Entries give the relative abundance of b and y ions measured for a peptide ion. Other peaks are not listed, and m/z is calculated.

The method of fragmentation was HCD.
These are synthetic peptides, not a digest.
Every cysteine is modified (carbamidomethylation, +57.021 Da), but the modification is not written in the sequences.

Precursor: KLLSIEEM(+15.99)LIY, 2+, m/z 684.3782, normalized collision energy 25
[182.081,30%] <y1>;
[242.186,2%] <b2>;
[295.165,26%] <y2>;
[355.270,9%] <b3>;
[407.239,1%] <b7(2+)>;
[408.249,2%] <y3>;
[442.302,4%] <b4>;
[480.757,51%] <b8(2+)>;
[537.299,75%] <b9(2+)>;
[555.285,1%] <y4>;
[555.386,13%] <b5>;
[593.841,29%] <b10(2+)>;
[813.472,4%] <b7>;
[926.454,1%] <y7>;
[960.507,37%] <b8>;
[1013.486,1%] <y8>;
[1073.591,100%] <b9>;
[1186.675,19%] <b10>

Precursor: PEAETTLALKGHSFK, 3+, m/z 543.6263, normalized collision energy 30
[147.113,48%] <y1>;
[227.103,69%] <b2>;
[294.181,13%] <y2>;
[298.140,17%] <b3>;
[352.198,8%] <y6(2+)>;
[381.213,12%] <y3>;
[408.740,8%] <y7(2+)>;
[427.182,14%] <b4>;
[444.259,18%] <y8(2+)>;
[500.801,8%] <y9(2+)>;
[518.272,12%] <y4>;
[528.230,7%] <b5>;
[551.324,4%] <y10(2+)>;
[556.303,3%] <b11(2+)>;
[575.294,47%] <y5>;
[601.848,26%] <y11(2+)>;
[624.833,5%] <b12(2+)>;
[629.278,17%] <b6>;
[666.370,21%] <y12(2+)>;
[668.349,8%] <b13(2+)>;
[701.888,100%] <y13(2+)>;
[703.389,33%] <y6>;
[741.883,7%] <b14(2+)>;
[742.362,15%] <b7>;
[766.409,58%] <y14(2+)>;
[813.399,11%] <b8>;
[816.473,22%] <y7>;
[887.510,29%] <y8>;
[1000.594,7%] <y9>;
[1101.641,4%] <y10>;
[1202.689,5%] <y11>

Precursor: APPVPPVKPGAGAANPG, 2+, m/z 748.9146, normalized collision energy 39
[169.097,87%] <b2>;
[173.092,100%] <y2>;
[266.150,86%] <b3>;
[287.135,6%] <y3>;
[358.172,1%] <y4>;
[365.218,28%] <b4>;
[462.271,3%] <b5>;
[534.814,4%] <b12(2+)>;
[566.809,1%] <y13(2+)>;
[570.332,5%] <b13(2+)>;
[658.392,1%] <b7>;
[711.342,26%] <y9>;
[713.396,1%] <y16(2+)>;
[786.487,1%] <b8>;
[839.437,7%] <y10>;
[938.505,1%] <y11>;
[940.561,1%] <b10>;
[1035.558,4%] <y12>;
[1068.620,1%] <b12>;
[1132.611,33%] <y13>;
[1139.657,2%] <b13>;
[1210.694,1%] <b14>;
[1231.679,1%] <y14>;
[1324.737,3%] <b15>;
[1328.732,3%] <y15>